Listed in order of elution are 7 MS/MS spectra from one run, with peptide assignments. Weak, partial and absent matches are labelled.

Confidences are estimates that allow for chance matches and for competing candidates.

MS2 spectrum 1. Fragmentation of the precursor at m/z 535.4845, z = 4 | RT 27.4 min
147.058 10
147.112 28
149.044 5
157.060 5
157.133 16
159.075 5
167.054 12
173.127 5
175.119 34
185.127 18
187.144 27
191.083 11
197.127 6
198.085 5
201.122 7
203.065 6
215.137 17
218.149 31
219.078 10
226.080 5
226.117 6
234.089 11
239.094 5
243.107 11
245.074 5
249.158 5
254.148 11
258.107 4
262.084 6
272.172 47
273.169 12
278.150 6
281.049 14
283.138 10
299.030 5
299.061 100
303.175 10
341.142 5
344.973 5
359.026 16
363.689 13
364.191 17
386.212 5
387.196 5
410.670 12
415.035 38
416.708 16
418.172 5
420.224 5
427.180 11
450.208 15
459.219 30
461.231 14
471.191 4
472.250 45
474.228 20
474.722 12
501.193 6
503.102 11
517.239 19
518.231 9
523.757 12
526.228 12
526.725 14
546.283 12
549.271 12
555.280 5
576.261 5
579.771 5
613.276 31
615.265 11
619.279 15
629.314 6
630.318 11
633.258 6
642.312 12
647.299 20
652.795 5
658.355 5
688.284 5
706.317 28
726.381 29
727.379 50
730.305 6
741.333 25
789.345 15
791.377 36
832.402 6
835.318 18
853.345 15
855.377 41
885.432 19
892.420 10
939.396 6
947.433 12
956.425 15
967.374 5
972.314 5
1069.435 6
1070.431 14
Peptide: KGTGDC(+71.04)SDEEVDGKADGADAK (0.70)
Labelled peaks:
y1: 147.112
y2-NH3: 201.122
y2: 218.149
y9 2+: 416.708
b8 2+: 418.172
b5: 459.219
y5: 461.231
y10 2+: 474.228
y11 2+: 523.757
y6: 576.261
y12-NH3 2+: 579.771
b6-H2O: 615.265
b6: 633.258
y7: 647.299
y13 2+: 652.795
y9: 832.402
b8: 835.318
y10: 947.433

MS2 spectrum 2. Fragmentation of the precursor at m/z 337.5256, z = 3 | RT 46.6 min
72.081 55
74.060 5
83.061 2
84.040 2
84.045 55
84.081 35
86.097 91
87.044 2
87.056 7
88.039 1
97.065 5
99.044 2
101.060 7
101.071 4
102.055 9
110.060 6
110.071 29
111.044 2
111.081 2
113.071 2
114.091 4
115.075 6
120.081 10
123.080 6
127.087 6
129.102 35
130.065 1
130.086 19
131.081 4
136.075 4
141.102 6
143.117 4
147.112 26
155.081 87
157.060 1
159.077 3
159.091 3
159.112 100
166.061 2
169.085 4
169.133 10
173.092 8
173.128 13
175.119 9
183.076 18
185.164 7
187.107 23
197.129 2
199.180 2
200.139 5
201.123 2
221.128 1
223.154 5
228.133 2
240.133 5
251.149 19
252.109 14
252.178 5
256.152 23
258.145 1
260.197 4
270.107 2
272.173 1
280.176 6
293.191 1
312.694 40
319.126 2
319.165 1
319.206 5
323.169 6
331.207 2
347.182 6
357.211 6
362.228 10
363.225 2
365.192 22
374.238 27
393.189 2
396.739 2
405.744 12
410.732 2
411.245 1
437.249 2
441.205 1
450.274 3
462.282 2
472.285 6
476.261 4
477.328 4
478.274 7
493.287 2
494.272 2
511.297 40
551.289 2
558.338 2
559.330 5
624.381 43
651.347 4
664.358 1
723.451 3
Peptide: EASVLHNLK (0.99)
Labelled peaks:
Imm-V: 72.081
y1 2+: 74.060
Imm-E-H2O: 84.045
Imm-K-NH3: 84.081
Imm-L/I: 86.097
Imm-N: 87.056
a1: 102.055
Imm-H: 110.071
y1-H2O: 129.102
y1-NH3: 130.086
int. AS-CO: 131.081
y1: 147.112
int. AS: 159.077
int. SV-CO: 159.112
a2: 173.092
b2-H2O: 183.076
int. SV: 187.107
int. NL-CO: 200.139
int. LH-CO: 223.154
int. NL: 228.133
int. ASV-H2O: 240.133
int. LH: 251.149
int. HN: 252.109
y4 2+: 256.152
int. ASV: 258.145
y2: 260.197
b3-H2O: 270.107
y5 2+: 312.694
b6 2+: 319.165
y3-NH3: 357.211
y6 2+: 362.228
int. LHN: 365.192
y3: 374.238
y7-H2O 2+: 396.739
y7 2+: 405.744
int. SVLH: 437.249
int. LHNL: 478.274
y4-H2O: 493.287
y4-NH3: 494.272
y4: 511.297
y5: 624.381
y6: 723.451

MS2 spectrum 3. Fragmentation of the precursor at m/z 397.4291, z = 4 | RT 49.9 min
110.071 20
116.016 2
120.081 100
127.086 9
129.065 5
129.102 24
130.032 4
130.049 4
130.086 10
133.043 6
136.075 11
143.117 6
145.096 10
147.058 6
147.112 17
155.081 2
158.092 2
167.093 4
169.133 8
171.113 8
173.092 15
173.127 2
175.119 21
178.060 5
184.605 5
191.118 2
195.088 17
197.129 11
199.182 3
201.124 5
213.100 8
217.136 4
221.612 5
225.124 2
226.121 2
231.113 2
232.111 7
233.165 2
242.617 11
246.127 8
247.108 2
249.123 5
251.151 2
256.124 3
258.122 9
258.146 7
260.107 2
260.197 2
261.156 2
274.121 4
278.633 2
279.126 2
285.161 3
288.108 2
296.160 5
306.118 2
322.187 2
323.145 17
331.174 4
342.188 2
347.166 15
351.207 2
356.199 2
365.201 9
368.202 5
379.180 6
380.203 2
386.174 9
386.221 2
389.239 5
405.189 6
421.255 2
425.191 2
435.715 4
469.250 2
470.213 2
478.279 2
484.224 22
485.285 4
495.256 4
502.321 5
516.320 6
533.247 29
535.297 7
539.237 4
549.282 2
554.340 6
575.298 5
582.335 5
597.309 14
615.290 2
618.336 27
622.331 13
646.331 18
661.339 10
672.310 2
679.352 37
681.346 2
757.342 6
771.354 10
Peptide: GHQFSC(+57.02)VC(+71.04)LHGDR (0.90)
Labelled peaks:
Imm-H: 110.071
Imm-F: 120.081
Imm-C(cam): 133.043
y1-NH3: 158.092
a2: 167.093
y1: 175.119
b2: 195.088
y4 2+: 242.617
b5 2+: 279.126
b3-NH3: 306.118
b3: 323.145
y3: 347.166
y7 2+: 435.715
b4: 470.213
y4: 484.224
b5-H2O: 539.237
y5: 597.309
y6: 771.354

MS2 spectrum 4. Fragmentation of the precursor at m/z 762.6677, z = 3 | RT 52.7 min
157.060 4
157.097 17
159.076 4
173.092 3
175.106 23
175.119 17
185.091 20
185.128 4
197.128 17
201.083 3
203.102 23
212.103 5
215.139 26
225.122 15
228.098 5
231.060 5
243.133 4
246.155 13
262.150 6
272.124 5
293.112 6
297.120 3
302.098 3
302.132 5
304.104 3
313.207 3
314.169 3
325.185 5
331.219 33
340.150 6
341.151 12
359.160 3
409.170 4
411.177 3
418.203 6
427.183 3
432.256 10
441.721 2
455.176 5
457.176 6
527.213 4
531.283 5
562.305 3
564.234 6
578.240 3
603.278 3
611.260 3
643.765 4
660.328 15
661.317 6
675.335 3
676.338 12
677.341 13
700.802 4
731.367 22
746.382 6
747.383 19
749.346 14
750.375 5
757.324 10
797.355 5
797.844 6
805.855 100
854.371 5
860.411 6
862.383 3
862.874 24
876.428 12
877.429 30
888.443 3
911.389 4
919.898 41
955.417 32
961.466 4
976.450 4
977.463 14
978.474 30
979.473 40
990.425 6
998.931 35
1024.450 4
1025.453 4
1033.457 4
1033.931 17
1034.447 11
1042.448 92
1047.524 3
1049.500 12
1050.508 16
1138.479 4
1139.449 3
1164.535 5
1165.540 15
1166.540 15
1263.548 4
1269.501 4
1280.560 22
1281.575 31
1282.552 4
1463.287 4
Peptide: TTSSANNPNLMYQDEC(+57.02)D(+14.02)RR (0.40); TTSSANNPNLMYQDE(+14.02)C(+57.02)DRR (0.35); TTSSANNPNLMYQD(+14.02)EC(+57.02)DRR (0.10)
The fragments leave the site open.
Labelled peaks for the leading candidate:
int. SA: 159.076
a2: 175.106
y1: 175.119
b2-H2O: 185.091
b2: 203.102
int. NP: 212.103
b3-H2O: 272.124
y2-H2O: 313.207
int. PNL: 325.185
y2: 331.219
b4-H2O: 359.160
y8 2+: 578.240
y9 2+: 643.765
y11 2+: 757.324
y12 2+: 805.855
y13-NH3 2+: 854.371
y13 2+: 862.874
y14-NH3 2+: 911.389
y14 2+: 919.898
y15 2+: 955.417
y16-NH3 2+: 990.425
y16 2+: 998.931
y17-NH3 2+: 1033.931
y17 2+: 1042.448
y9-NH3: 1269.501

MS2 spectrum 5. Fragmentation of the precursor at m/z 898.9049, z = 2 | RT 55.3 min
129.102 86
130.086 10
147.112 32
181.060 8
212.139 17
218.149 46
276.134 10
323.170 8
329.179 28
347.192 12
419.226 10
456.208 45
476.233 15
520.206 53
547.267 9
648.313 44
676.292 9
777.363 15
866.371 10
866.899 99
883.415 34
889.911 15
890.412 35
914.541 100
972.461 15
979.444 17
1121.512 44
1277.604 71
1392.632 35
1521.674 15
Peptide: KM(+15.99)EDGVGC(+71.04)LETAEEAK (0.70)
Labelled peaks:
y1-H2O: 129.102
y1-NH3: 130.086
y1: 147.112
b2-CH4SO: 212.139
y2: 218.149
b2: 276.134
y3-H2O: 329.179
y3: 347.192
b4-CH4SO: 456.208
y4: 476.233
b4: 520.206
y5: 547.267
y6: 648.313
b6: 676.292
y7: 777.363
p-CH4SO 2+: 866.899
p-H2O 2+: 889.911
y10: 1121.512
y12: 1277.604
y13: 1392.632
y14: 1521.674

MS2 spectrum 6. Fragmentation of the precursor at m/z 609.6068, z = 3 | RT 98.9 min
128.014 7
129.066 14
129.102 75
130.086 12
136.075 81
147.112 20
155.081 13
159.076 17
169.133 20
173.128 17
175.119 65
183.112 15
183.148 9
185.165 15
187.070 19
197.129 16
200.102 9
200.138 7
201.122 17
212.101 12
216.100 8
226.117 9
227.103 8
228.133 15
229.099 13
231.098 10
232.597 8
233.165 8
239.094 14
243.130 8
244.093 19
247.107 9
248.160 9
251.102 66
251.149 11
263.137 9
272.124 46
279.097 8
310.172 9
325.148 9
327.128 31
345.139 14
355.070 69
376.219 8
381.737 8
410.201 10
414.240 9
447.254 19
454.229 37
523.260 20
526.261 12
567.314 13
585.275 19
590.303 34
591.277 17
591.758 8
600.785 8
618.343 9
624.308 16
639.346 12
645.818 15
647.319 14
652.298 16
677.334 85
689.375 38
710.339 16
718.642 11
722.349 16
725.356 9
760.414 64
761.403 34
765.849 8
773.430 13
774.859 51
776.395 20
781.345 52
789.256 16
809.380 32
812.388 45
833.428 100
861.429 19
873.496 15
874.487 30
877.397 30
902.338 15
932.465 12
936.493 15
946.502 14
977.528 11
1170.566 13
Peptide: DYEETELISTTANYR, carrying a sodium ion in place of a proton (+21.982 Da) at an undetermined site (0.90)
Labelled peaks:
Imm-Y: 136.075
y1: 175.119
a2: 251.102
b2: 279.097
y4: 523.260
y5: 624.308
y11 2+: 645.818
y12 2+: 710.339
y6: 725.356
y13-H2O 2+: 765.849
y13 2+: 774.859
b6: 789.256
y7: 812.388
b7: 902.338

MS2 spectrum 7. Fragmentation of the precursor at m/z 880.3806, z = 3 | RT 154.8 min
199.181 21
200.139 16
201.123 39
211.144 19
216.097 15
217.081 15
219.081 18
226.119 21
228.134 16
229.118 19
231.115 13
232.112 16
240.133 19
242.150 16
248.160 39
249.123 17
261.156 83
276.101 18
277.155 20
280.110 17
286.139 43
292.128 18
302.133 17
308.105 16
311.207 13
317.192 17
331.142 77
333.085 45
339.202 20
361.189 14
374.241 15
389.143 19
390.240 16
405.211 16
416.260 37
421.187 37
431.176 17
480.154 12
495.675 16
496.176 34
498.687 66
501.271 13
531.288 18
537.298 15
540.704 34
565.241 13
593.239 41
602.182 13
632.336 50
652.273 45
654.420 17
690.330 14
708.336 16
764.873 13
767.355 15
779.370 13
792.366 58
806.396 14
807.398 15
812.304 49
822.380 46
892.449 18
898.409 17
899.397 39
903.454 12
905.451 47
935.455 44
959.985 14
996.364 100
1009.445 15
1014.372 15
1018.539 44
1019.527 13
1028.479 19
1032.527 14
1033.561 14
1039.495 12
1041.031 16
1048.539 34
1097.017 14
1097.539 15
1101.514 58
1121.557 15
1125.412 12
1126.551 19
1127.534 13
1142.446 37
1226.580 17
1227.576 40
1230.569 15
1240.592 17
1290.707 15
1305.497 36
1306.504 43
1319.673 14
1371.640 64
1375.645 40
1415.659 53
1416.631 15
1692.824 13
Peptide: GDC(+57.02)FIIDLGTEIYQW(+15.99)C(+57.02)GSSC(+57.02)NK (0.40)
Labelled peaks:
y2: 261.156
int. DLG: 286.139
b3: 333.085
int. FII: 374.241
int. IYQ: 405.211
y3: 421.187
b4: 480.154
y8-H2O 2+: 498.687
a5: 565.241
b5: 593.239
y6: 652.273
y7: 812.304
y8-H2O: 996.364
y8: 1014.372
y9-NH3: 1125.412
y9: 1142.446
y10: 1305.497
y10 M+1: 1306.504

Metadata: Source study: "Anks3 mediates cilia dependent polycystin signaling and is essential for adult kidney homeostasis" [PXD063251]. Sample source (organism): Mus musculus. Experimental condition: strain: Pkd1 flox/flox; Pax8rtTA; TetOCre; material: primary kidney cell culture; extract: anti-Anks3 immunoprecipitate, 75 kDa gel band. Digestion protease: trypsin. What were the spectra measured on? Q Exactive Plus.